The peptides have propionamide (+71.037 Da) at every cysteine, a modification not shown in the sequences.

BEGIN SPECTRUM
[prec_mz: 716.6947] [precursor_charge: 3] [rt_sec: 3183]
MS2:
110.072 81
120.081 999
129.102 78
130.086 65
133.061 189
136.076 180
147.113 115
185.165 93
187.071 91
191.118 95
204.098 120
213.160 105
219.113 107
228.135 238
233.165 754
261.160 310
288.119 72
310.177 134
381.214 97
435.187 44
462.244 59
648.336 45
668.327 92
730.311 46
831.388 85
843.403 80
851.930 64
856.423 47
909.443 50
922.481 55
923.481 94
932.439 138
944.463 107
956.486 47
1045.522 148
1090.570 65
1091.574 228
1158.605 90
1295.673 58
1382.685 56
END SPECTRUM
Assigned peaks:
147.113 y1
310.177 y2
381.214 y3
668.327 y6
831.388 y7
932.439 y8
1045.522 y9
1158.605 y10
1295.673 y11
648.336 y11(2+)
944.463 y17(2+)
261.160 b2
129.102 y1-H2O
130.086 y1-NH3
233.165 a2
187.071 int(AD)
191.118 int(FA-CO)
219.113 int(FA)
288.119 int(ADT)
435.187 int(FADT)
110.072 Imm-H
120.081 Imm-F
136.076 Imm-Y
Candidate: LFADTFASHLLTYGTEAYK [near certain]
PTMs: none
Elemental formula: C101H146N22O30
Theoretical neutral mass: 2147.0575 Da
Error: +2.2 ppm
Matched intensity: 71%
Bonds covered: 10 of 18
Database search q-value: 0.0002
Neutral mass: 2147.062 Da

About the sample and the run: Proteolysis was carried out with trypsin. Run on Q Exactive.